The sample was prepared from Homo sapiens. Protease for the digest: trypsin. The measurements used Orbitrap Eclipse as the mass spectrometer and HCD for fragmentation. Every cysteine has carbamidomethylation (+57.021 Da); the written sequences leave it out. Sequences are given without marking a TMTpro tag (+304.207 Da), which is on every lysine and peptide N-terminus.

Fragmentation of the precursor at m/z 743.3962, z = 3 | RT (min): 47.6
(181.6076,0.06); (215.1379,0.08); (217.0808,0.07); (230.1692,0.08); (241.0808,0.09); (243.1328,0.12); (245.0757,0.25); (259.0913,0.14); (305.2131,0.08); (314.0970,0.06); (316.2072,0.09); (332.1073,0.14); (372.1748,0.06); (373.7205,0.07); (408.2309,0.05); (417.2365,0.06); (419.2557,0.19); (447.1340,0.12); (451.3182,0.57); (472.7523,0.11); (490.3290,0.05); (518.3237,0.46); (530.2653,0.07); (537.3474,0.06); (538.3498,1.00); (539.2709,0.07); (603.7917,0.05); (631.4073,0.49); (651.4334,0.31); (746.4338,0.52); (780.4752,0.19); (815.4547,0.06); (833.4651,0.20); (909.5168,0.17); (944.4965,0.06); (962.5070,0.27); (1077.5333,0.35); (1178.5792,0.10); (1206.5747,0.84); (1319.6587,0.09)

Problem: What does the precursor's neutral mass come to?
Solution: Neutral mass = 3 × (m/z − 1.00728) = 2227.167 Da.

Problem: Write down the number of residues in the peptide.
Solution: Length: 14 residues.

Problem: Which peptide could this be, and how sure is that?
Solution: NVLDSEDEIEELSK
Confidence: 0.99
Lower-ranked matches: none found

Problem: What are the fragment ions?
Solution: y1 at 451.32, y2 at 538.35, y3 at 651.43, y4 at 780.48, y5 at 909.52, b1 at 419.26, b2 at 518.32, b3 at 631.41, b4 at 746.43, b5 at 833.47, b6 at 962.51, b7 at 1077.53, b8 at 1206.57, b9 at 1319.66, b5-H2O at 815.45, b6-H2O at 944.50, a2 at 490.33, a8 at 1178.58, internal-EI-CO at 215.14, internal-SE at 217.08, internal-EE-H2O at 241.08, internal-EI at 243.13, internal-ED at 245.08, internal-EE at 259.09, internal-DSE-H2O at 314.10, internal-DSE at 332.11, internal-EIE at 372.17, internal-DSED at 447.13, intact tag at 305.21

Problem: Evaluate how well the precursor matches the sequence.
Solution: The calculated m/z equals 743.3978; accordingly, the error equals -2.2 ppm.